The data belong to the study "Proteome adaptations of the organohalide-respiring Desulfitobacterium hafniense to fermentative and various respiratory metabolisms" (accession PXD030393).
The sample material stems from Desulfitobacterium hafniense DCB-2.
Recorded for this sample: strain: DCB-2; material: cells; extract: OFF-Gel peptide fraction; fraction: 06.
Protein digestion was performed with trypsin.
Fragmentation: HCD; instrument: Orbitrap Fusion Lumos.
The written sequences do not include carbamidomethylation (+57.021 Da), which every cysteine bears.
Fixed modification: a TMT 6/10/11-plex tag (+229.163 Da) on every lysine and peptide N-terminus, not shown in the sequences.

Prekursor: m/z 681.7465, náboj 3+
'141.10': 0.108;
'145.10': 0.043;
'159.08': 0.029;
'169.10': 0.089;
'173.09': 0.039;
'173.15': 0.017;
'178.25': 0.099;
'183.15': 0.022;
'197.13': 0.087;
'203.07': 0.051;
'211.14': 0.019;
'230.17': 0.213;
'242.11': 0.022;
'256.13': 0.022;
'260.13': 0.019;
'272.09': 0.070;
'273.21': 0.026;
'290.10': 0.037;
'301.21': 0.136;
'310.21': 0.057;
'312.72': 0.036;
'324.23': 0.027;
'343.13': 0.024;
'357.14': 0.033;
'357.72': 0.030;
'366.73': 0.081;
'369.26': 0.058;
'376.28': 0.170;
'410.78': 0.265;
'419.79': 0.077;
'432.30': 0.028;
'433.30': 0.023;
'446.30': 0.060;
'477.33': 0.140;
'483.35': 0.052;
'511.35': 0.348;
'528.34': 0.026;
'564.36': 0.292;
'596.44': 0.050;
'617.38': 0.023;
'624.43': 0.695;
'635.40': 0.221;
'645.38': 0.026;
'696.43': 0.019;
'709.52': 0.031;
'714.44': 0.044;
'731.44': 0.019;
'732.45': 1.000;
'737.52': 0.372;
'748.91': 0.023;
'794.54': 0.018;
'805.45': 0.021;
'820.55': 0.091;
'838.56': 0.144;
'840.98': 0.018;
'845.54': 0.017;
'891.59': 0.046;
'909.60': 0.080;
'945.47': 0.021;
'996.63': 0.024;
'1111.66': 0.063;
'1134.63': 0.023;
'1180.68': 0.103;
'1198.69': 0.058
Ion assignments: 376.28 y1 +K, 477.33 y2 +T, 564.36 y3 +S, 635.40 y4 +A, 732.45 y5 +P, 366.73 y5^2, 845.54 y6 +L, 1134.63 y9 +SDS, 301.21 b1 +A, 511.35 b3 +PI, 624.43 b4 +L, 737.52 b5 +L, 838.56 b6 +T, 909.60 b7 +A, 996.63 b8 +S, 1111.66 b9 +D, 1198.69 b10 +S, 617.38 y4-18, 714.44 y5-18, 357.72 y5-18^2, 820.55 b6-18, 891.59 b7-18, 1180.68 b10-18, 273.21 a1, 483.35 a3, 596.44 a4, 709.52 a5, 141.10 internal PA-28, 145.10 internal TA-28, 159.08 internal AS, 169.10 internal PA, 173.09 internal TA, 183.15 internal PI-28, 203.07 internal SD, 211.14 internal PI, 242.11 internal TAS-18, 256.13 internal PAS, 260.13 internal TAS, 272.09 internal SDS-18, 290.10 internal SDS, 324.23 internal PIL, 230.17 cleaved tag
Proposed peptide: APILLTASDSLPASTK
How sure: 0.99
Mods: only the fixed ones
Precursor mass error: +7.2 ppm
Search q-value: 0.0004
Protein match: Ig domain protein group 2 domain protein (Dhaf_4728, B8FYX1)
Protein's organism: Desulfitobacterium hafniense
Observed mass: 2042.218 Da
Order taken from the database: P2-I3